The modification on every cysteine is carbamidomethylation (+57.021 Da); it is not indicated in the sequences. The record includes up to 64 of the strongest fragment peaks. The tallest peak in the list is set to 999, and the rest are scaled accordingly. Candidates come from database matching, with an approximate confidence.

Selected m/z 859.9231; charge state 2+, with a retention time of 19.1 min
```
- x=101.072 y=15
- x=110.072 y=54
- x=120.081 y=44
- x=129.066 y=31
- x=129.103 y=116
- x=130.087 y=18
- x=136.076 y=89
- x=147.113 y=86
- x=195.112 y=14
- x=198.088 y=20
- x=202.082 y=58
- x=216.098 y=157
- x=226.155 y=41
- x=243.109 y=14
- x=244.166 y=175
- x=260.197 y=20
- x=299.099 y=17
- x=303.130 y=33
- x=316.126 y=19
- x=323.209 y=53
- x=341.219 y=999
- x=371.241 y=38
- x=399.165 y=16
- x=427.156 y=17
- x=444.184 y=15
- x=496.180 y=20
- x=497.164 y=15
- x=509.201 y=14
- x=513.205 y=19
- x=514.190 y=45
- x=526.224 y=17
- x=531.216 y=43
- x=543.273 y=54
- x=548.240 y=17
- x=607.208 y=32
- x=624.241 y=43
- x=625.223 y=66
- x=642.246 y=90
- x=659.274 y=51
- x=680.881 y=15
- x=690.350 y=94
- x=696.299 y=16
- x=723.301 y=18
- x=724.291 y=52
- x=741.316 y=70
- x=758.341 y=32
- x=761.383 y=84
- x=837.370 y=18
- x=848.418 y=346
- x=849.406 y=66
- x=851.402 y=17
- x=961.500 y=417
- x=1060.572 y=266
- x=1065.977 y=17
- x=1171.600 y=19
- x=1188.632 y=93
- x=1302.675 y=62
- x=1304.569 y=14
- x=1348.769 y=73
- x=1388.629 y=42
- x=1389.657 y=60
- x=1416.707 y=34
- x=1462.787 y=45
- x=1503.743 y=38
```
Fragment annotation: 147.113 (y1 +K), 244.166 (y2 +P), 341.219 (y3 +P), 543.273 (y5 +SD), 690.350 (y6 +F), 761.383 (y7 +A), 848.418 (y8 +S), 961.500 (y9 +I), 1060.572 (y10 +V), 1188.632 (y11 +Q), 1302.675 (y12 +N), 1416.707 (y13 +N), 1503.743 (y14 +S), 216.098 (b2 +TN), 303.130 (b3 +S), 531.216 (b5 +NN), 659.274 (b6 +Q), 758.341 (b7 +V), 129.103 (y1-H2O), 130.087 (y1-NH3), 226.155 (y2-H2O), 323.209 (y3-H2O), 1171.600 (y11-NH3), 198.088 (b2-H2O), 399.165 (b4-H2O), 513.205 (b5-H2O), 514.190 (b5-NH3), 642.246 (b6-NH3), 741.316 (b7-NH3), 851.402 (parent-NH3++), 195.112 (internal PP), 202.082 (internal NS), 243.109 (internal NQ), 316.126 (internal NSN), 444.184 (internal SNNQ), 101.072 (immonium Q), 120.081 (immonium F)
Putative peptide: TNSNNQVISAFSDPPK 0.99
Mods: none
Backbone bonds with an ion: 13 of 15
Neutral mass: 1717.832 Da
Residues whose order the peaks leave open: T1-N2, S12-D13

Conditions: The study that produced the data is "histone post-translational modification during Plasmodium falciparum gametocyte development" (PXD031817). The material is from Plasmodium falciparum 3D7. The sample: strain: 3D7; material: gametocytes; extract: acid-extracted histones, in-gel digest. Protease: trypsin. Instrument of acquisition: Q Exactive Plus.